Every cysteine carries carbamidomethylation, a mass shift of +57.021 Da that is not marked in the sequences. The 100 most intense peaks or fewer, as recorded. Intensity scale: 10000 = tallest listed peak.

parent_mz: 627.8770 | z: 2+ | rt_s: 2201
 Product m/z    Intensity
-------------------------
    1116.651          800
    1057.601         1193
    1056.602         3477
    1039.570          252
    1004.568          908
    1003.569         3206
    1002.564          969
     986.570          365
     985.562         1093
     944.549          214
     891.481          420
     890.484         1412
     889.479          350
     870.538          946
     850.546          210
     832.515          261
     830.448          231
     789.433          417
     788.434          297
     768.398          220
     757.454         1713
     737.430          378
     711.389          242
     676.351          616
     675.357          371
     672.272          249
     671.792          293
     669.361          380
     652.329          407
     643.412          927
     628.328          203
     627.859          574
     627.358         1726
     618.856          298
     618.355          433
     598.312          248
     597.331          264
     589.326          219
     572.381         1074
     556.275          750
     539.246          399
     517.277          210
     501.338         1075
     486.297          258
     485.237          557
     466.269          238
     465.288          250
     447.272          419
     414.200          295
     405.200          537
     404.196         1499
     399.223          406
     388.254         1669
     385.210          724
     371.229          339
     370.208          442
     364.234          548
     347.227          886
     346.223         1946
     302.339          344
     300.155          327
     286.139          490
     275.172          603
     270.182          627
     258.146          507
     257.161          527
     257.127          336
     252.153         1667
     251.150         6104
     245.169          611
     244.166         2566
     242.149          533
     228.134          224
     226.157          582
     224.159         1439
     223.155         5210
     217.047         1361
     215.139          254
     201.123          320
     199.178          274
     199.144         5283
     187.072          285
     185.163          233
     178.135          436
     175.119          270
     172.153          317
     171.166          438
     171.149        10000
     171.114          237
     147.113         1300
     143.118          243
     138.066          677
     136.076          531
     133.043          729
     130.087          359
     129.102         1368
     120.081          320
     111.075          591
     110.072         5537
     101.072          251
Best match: VVADLNAAILQK
Reliability: 0.99
Alternative assignments: none
Modified residues: none | Elemental formula: C56H99N15O17 | Theoretical neutral mass: 1253.7343 Da | Precursor mass error: +4.1 ppm | Share of listed intensity explained: 40% | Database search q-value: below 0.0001 | Species: Giardia duodenalis | Residues the ladder does not order: none
Peaks accounted for:
ion	m/z
y1	147.113
y2	275.172
y3	388.254
y4	501.338
y5	572.381
y6	643.412
y7	757.454
y8	870.538
y9	985.562
y10	1056.602
b2	199.144
b3	270.182
b4	385.210
y1-18	129.102
y1-17	130.087
y2-18	257.161
y2-17	258.146
y3-17	371.229
y10-17	1039.570
a2	171.149
VAD internal	286.139
ADL internal	300.155
LNAA internal	370.208
VADL internal	399.223
ADLN internal	414.200
imm(Q)	101.072
a2 iso1	172.153
y9 iso1	986.570
y10 iso1	1057.601
Probably mixed in: HLLTISALCPK (2+, m/z 626.86): y2 244.166, b2 251.150, b3 364.234, y3 404.196, y4 517.277, y7 788.434, y8 889.479, y9 1002.564

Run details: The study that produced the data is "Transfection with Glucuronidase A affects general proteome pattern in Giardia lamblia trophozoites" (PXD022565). This sample is of Giardia duodenalis assemblage B origin. Peptides were generated by digestion with trypsin. Instrument and fragmentation method: Q Exactive HF, HCD.